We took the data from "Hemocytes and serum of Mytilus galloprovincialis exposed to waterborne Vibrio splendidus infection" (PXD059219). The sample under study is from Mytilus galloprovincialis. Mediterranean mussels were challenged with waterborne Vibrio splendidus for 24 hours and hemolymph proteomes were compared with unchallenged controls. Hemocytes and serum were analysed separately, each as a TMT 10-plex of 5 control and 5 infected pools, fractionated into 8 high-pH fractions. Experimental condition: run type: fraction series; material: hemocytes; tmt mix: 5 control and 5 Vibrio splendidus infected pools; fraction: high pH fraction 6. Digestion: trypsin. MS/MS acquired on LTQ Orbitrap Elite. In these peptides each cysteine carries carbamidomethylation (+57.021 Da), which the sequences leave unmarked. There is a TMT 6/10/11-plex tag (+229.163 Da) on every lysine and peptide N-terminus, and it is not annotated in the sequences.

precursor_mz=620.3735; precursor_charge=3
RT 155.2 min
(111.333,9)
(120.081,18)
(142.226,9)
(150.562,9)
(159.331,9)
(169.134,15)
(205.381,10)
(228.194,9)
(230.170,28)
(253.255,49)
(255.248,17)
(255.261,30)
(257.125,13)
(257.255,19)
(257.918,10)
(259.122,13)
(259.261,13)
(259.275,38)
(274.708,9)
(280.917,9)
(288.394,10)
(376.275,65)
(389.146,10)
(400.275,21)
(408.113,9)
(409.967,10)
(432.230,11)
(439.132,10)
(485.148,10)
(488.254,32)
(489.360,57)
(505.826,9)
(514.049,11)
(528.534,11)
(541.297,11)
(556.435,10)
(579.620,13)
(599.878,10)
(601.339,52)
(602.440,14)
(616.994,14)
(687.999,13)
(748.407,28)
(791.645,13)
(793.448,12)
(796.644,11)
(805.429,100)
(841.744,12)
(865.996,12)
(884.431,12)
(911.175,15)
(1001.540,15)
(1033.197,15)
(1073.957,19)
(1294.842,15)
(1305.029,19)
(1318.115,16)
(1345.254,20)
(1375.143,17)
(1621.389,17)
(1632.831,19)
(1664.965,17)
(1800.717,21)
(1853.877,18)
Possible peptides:
#1 EEIFGPVQQIIK - very strong, 99%
Chemical formula: C81[13C]8H145N17[15N]2O23
Calculated mass: 1858.0970 Da
Precursor error: +0.9 ppm
Cleavages seen: 7 of 11
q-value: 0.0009
Residues whose order the peaks leave open: E1-E2, P6-Q9
Peak annotations:
- y1, 376.275
- y2, 489.360
- y3, 602.440
- b2, 488.254
- b3, 601.339
- b4, 748.407
- b5, 805.429
- immonium F, 120.081
- cleaved tag, 230.170